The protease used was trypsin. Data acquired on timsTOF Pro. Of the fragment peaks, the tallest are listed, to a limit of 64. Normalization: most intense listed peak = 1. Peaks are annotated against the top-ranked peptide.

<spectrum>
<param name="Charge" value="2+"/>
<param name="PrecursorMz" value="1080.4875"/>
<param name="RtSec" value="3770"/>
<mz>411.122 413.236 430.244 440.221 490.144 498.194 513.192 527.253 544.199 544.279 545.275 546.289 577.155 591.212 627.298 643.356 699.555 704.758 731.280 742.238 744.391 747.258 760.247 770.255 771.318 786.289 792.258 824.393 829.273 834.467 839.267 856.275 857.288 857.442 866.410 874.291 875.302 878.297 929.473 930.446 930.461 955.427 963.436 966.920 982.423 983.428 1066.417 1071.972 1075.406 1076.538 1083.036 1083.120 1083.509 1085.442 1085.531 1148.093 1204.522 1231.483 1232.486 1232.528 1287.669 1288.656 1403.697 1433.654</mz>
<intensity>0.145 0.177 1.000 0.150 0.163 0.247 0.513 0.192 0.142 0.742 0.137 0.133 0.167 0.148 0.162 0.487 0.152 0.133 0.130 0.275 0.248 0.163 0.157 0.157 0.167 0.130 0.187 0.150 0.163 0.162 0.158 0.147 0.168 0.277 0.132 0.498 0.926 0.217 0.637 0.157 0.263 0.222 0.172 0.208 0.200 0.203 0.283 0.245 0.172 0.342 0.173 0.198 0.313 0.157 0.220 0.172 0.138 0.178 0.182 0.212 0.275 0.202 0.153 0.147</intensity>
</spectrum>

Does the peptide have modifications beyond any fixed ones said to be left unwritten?
Yes. Modification entry: carbamidomethylation on C5.

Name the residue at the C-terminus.
Lysine (K).

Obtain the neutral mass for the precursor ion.
2158.960 Da, where the mass equals 2 times (m/z − 1.00728).

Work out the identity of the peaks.
* 430.244 = y3
* 513.192 = b4
* 527.253 = y4-NH3
* 544.279 = y4
* 643.356 = y5
* 742.238 = b6-H2O
* 744.391 = y6
* 760.247 = b6
* 824.393 = y14^2
* 856.275 = b7-H2O
* 874.291 = b7
* 929.473 = y8
* 963.436 = y16^2
* 1066.417 = b9-H2O
* 1071.972 = p-NH3^2
* 1076.538 = y9
* 1231.483 = b10
* 1232.486 = b10+i

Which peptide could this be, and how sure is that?
1) FSYDC[+57.0215]SNPLFGQTVNPWK | confident

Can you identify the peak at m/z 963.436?
Assignment for m/z 963.436: y16^2, i.e. the last 16 residues (YDCSNPLFGQTVNPWK), charge 2+.

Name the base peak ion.
m/z 430.244, ion y3, the last 3 residues (PWK), charge 1+.

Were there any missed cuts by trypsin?
None present.

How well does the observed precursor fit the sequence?
Since the calculated m/z is 1080.4964, the error works out to -8.2 ppm.